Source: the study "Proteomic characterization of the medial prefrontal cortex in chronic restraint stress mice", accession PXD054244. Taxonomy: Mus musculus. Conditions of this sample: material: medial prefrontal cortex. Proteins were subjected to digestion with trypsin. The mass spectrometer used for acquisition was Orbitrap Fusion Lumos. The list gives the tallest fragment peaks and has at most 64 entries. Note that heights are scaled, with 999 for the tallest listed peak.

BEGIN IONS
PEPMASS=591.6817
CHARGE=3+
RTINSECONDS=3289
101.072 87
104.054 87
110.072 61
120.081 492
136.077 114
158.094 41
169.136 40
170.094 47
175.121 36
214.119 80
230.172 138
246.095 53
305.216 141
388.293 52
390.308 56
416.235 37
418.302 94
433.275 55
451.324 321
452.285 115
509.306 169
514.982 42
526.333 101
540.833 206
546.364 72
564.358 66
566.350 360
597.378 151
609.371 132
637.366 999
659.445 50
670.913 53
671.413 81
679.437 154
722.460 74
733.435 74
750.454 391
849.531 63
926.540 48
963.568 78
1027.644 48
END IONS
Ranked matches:
- [TMTpro]-FGQIVNMLDK[TMTpro] [near certain, 99%]
Formula: C68[13C]14H135N15[15N]4O21S; Cleavages seen: 9 of 9; Organism: Mus musculus; Neutral mass: 1772.023 Da; Residues the ladder does not order: none
Identified fragments:
101.07 immonium Q
104.05 immonium M
120.08 immonium F
214.12 internal VN
246.10 internal NM
305.22 tag ion
451.32 y_1
452.29 b_1
509.31 b_2
566.35 y_2
609.37 a_3
637.37 b_3
679.44 y_3
722.46 a_4
733.44 b_4-17
750.45 b_4
849.53 b_5
963.57 b_6